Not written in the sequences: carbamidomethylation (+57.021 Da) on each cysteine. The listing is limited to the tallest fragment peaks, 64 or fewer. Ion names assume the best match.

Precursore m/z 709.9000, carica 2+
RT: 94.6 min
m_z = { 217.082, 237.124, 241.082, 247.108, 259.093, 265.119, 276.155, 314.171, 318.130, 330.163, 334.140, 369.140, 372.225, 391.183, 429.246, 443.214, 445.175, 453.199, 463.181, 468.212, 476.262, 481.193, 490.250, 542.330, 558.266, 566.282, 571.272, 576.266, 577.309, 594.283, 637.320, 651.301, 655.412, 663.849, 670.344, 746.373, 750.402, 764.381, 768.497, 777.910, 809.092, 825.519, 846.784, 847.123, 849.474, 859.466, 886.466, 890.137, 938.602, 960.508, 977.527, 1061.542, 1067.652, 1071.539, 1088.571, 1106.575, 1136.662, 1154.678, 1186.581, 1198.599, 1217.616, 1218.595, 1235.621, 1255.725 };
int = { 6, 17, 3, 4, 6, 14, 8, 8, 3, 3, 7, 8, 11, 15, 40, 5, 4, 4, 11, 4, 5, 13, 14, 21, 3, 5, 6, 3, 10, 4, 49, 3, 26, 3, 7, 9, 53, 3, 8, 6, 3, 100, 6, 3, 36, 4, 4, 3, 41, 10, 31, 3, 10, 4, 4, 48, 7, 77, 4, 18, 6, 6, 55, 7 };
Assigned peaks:
372.225	y3 +PQK
429.246	y4 +G
542.330	y5 +I
655.412	y6 +I
768.497	y7 +I
825.519	y8 +G
938.602	y9 +I
1067.652	y10 +E
1154.678	y11 +S
1255.725	y12 +T
265.119	b2 +YT
481.193	b4 +SE
594.283	b5 +I
651.301	b6 +G
764.381	b7 +I
1136.662	y11-H2O
247.108	b2-H2O
334.140	b3-H2O
463.181	b4-H2O
576.266	b5-H2O
746.373	b7-H2O
237.124	a2
453.199	a4
566.282	a5
217.082	SE internal
318.130	TSE internal
330.163	SEI internal
What it could be:
1. YTSEIGIIIGPQK: 0.99
Modified residues: none
Monoisotopic mass: 1417.7817 Da
Share of listed intensity explained: 49%
Precursor neutral mass: 1417.785 Da
Another precursor seems to contribute: ALEEQVLFVDEK, 2+, precursor 710.37. Ions: y2 276.155, b3 314.171, y3 391.183, b4 443.214, y4 490.250, b5 571.272, y5 637.320, b6 670.344, y6 750.402, y7 849.474, y8 977.527, y9 1106.575, y10 1235.621

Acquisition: This sample is of Salmonella enterica subsp. enterica serovar Typhimurium str. 14028S origin. For digestion, trypsin was used. The peptides were measured on Q Exactive.